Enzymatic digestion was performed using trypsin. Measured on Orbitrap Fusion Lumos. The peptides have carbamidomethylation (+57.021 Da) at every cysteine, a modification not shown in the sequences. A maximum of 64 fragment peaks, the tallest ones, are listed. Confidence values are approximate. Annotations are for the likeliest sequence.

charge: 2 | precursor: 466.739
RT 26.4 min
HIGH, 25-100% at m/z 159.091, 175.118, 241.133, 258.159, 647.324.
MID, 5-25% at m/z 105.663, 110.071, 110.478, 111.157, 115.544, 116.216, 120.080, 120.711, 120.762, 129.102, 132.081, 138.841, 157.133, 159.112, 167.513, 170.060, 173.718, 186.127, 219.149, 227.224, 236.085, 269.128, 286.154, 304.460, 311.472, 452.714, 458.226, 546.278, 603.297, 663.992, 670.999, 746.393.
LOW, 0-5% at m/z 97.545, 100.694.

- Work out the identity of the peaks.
  y1 +R at 175.12 | y4 +SFH at 546.28 | y5 +T at 647.32 | y6 +V at 746.39 | b2 +WV at 286.15 | b5-H2O at 603.30 | a2 at 258.16 | precursor-NH3++ at 458.23 | Imm-H at 110.07 | Imm-F at 120.08 | Imm-W at 159.09

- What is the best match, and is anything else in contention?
  WVTSFHR
Confidence in the match: 95%
Competing matches: none in contention